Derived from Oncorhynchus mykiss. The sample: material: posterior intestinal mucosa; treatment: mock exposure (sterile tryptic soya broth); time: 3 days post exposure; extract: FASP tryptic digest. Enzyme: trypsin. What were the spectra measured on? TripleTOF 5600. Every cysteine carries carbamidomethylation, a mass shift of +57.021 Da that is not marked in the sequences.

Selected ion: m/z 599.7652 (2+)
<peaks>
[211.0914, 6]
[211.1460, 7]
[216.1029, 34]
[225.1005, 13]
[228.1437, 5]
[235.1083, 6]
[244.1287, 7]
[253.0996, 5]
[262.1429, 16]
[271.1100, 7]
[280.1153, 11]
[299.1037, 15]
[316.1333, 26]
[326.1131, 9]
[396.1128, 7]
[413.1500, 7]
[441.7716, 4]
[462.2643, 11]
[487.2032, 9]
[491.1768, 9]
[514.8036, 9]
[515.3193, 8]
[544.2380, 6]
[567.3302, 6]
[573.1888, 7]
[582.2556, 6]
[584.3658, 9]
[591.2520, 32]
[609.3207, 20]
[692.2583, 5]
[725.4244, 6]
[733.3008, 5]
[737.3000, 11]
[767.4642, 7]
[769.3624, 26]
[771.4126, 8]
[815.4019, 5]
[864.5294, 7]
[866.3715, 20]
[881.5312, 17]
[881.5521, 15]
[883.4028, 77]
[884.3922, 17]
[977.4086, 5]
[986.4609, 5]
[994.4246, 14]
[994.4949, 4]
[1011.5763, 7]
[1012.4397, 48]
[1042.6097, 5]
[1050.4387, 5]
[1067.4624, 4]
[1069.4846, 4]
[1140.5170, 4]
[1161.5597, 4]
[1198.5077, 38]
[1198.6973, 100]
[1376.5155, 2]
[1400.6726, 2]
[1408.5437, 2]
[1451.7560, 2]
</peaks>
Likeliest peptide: WENCFSIDK
Assignment confidence: very high, 99%
Mods: only the fixed ones
Elemental formula: C53H75N13O17S
Calculated mass: 1197.5125 Da
Matched intensity: 39%
Neutral mass: 1197.516 Da
Order not fixed by the main ion series: S6-I7, D8-K9
Labelled peaks: 244.1287 = y(2)-H2O; 262.1429 = y(2); 316.1333 = b(2); 413.1500 = b(3)-NH3; 462.2643 = y(4); 573.1888 = b(4)-NH3; 591.2520 = p-NH3^2+; 609.3207 = y(5); 769.3624 = y(6); 866.3715 = y(7)-NH3; 883.4028 = y(7); 994.4246 = y(8)-H2O; 1012.4397 = y(8)